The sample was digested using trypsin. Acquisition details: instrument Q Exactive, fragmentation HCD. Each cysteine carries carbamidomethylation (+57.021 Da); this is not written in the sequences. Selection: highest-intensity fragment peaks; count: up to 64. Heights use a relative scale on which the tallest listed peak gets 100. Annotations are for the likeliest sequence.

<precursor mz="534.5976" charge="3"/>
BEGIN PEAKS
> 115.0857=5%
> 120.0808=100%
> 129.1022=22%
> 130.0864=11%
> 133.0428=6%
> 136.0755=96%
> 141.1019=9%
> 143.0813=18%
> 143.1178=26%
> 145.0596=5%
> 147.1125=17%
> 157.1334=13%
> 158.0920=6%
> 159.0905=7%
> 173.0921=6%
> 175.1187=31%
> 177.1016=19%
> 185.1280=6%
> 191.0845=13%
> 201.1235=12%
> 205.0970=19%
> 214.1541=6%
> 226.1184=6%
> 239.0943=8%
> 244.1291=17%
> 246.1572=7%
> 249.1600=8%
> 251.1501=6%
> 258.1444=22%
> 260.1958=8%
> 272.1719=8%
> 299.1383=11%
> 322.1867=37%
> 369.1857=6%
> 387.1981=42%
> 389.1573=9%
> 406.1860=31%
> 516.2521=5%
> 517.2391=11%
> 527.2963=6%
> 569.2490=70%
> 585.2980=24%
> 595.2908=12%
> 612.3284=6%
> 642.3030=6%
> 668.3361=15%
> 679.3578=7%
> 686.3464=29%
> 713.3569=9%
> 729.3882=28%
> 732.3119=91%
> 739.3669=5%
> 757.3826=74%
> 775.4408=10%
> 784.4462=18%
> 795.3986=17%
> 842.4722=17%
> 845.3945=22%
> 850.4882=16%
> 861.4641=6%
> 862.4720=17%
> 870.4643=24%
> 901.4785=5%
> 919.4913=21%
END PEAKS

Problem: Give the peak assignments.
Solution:
y1+: 175.1187
y2+: 246.1572
y3+: 406.1860
y4+: 569.2490
y5+: 732.3119
y6+: 845.3945
b5+: 585.2980
b6+: 686.3464
b7+: 757.3826
b8+: 870.4643
y1-NH3+: 158.0920
y3-NH3+: 389.1573
b6-H2O+: 668.3361
b7-H2O+: 739.3669
a7+: 729.3882
a8+: 842.4722
internal AI-CO: 157.1334
internal TA: 173.0921
internal AI: 185.1280
imm C(cam): 133.0428
imm Y: 136.0755

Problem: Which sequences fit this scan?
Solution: LRAEDTAIYYCAR
Estimated probability: 0.99

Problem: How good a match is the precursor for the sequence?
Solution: Computed m/z 534.5962, giving +2.6 ppm error.

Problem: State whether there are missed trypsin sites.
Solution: 1, located after R2.

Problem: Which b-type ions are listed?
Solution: b5, b6, b7 and b8.

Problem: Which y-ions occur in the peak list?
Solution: y1, y2, y3, y4, y5 and y6.